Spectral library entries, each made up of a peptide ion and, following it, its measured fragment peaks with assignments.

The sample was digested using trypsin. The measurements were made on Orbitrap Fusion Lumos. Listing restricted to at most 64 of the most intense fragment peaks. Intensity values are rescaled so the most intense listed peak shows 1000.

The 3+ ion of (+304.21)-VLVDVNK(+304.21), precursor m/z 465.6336
120.081|90; 187.107|138 internal VD-CO
207.112|24; 213.159|20 internal LV
214.118|31 internal VN; 215.102|103 internal VD
225.098|26; 226.822|363
230.170|77; 232.177|29
243.397|19; 253.667|39
305.214|273 whole tag; 322.202|18
328.186|38 internal LVD; 336.328|16
350.217|16; 376.287|141 a1
388.287|154; 390.304|35
404.283|776 b1; 418.298|85
451.320|646 y1; 456.261|54
461.306|84; 489.371|50 a2
517.366|1000 b2; 546.357|48
547.351|33 y2-H2O; 548.336|114 y2-NH3
565.362|708 y2; 576.330|107
598.388|33; 599.391|52
603.379|87; 616.436|195 b3
619.383|18; 647.406|23 y3-NH3
659.323|16; 664.427|78 y3
686.423|24; 687.423|35
716.459|35; 730.457|28
731.461|941 b4; 745.388|18
756.398|21; 779.457|45 y4
801.465|22; 1155.969|20
1292.207|21
Estimated probability: 99%

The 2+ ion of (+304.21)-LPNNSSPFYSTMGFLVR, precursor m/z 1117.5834
175.118|20 y1; 212.100|21 internal PN
215.316|20; 226.821|334
230.169|29; 288.308|18
304.232|41; 305.214|206 whole tag
326.145|29 internal PNN; 387.270|24 y3
390.303|409 a1; 399.303|18
417.294|30; 418.298|1000 b1
465.171|19; 591.360|52 y5
629.390|26 b3; 743.436|36 b4
745.391|23; 830.465|38 b5
883.968|20; 899.485|26 b6-H2O
909.436|40; 910.478|64 y8
917.500|66 b6; 1073.544|21 y9
1074.542|37; 1109.074|57 precursor-NH3++
1109.567|101 precursor-NH3++ iso1; 1140.580|25
1300.636|25 y11-NH3; 1317.663|125 y11
1318.662|160 y11 iso1; 1404.698|40 y12
1405.701|63 y12 iso1; 1491.733|41 y13
1492.724|62 y13 iso1; 1510.627|21
1586.111|18; 1605.780|44 y14
1619.463|24; 1720.828|37
1799.845|60 y16-NH3; 1800.845|86 y16-NH3 iso1
1816.858|273 y16; 1817.866|845
1819.899|26; 1930.968|35
2073.007|35; 2074.017|186
2076.020|247; 2079.002|39
2080.037|232; 2080.405|32
Estimated probability: 99%

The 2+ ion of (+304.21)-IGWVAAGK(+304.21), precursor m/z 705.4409
217.137|145; 226.810|189
226.826|1000; 230.169|344
264.954|83; 305.214|270 whole tag
309.694|90; 323.224|348
330.164|82; 345.211|128
379.721|269; 388.287|138
390.304|213 a1; 408.232|329
418.239|89; 418.297|262 b1
434.257|136; 451.319|332 y1
452.284|94; 475.320|131 b2
487.299|118; 503.349|104
508.342|241 y2; 534.283|94
547.342|384; 548.375|131
579.376|188 y3; 592.344|117
616.339|222; 618.380|344
633.351|254; 645.425|466
650.415|242 y4; 661.400|246 b3
689.413|250; 731.371|118
733.425|79; 749.483|138 y5
759.461|104; 760.469|244 b4
766.419|269; 776.447|177
777.441|105; 815.452|98
816.458|157; 818.399|245
831.506|133 b5; 833.468|876
887.258|78; 919.445|490
920.449|528; 932.534|209
976.510|98; 992.584|157 y7
1032.528|159; 1033.531|179
1064.582|101; 1096.568|91
1163.579|109; 1164.572|222
1248.737|217; 1250.740|153
1252.763|238; 1254.755|383
Estimated probability: 99%

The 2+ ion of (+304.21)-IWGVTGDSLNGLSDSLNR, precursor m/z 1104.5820
175.119|48 y1; 201.122|37 internal VT
224.922|35; 226.810|108
226.825|680; 230.170|106
262.879|35; 274.103|43 internal TGD
277.342|37; 288.430|39
289.161|38 y2; 304.230|46
305.213|177 whole tag; 352.235|37
385.217|38 y3-NH3; 386.554|44
390.303|384 a1; 402.244|46 y3
403.902|37; 416.284|53
418.298|1000 b1; 452.214|45
489.277|735 y4; 560.385|57
576.383|66 a2; 604.308|43 y5
604.376|160 b2; 661.399|236 b3
691.335|78 y6; 732.471|78 a4
733.485|37; 745.319|57
760.466|157 b4; 861.435|71 y8
861.525|48; 975.482|107 y9
1033.560|149 b7; 1095.583|43 precursor-H2O++
1096.066|174 precursor-NH3++; 1155.902|51
1175.595|415 y11; 1175.728|41
1347.655|64 y13; 1448.714|167
1449.700|184; 1547.765|45 y15
1576.917|51; 1604.785|122 y16
1605.785|214 y16 iso1; 1719.904|54
1774.821|64; 1790.859|216 y17
1791.864|478; 1799.025|49
1857.707|44; 2036.051|75
2048.007|173; 2050.016|114
2052.034|298; 2054.039|553
Estimated probability: 99%